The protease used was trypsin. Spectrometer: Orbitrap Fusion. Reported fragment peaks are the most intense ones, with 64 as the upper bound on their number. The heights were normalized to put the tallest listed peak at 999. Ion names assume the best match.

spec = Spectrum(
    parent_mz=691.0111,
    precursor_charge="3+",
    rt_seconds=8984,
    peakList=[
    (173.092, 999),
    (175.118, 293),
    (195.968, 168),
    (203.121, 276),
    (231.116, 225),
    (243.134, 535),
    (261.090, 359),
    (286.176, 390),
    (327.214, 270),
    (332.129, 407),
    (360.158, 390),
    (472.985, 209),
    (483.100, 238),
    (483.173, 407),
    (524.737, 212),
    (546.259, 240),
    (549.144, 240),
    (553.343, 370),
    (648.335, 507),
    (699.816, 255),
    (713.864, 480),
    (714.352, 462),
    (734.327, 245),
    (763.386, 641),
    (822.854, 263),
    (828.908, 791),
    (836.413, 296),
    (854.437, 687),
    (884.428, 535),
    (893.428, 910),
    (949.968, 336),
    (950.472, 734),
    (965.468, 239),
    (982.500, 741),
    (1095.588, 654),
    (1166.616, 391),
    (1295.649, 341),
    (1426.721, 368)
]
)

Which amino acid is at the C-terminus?
K = lysine.

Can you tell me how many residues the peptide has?
19 residues.

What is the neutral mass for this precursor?
2070.011 Da [(m/z − 1.00728) × 3].

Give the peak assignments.
173.092 (b2), 203.121 (int(MV-CO)), 231.116 (int(MV)), 243.134 (int(IE)), 261.090 (int(EM)), 286.176 (b3), 332.129 (int(MEA)), 360.158 (int(EMV)), 546.259 (b5), 553.343 (y5), 648.335 (y12++), 763.386 (y14++), 828.908 (y15++), 854.437 (y8), 884.428 (y16-H2O++), 893.428 (y16++), 949.968 (y17++), 950.472 (y17++ 13C), 965.468 (y9-NH3), 982.500 (y9), 1095.588 (y10), 1166.616 (y11), 1295.649 (y12)

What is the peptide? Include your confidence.
1. TAIEMVMEALQDADHGVIK, probability 0.99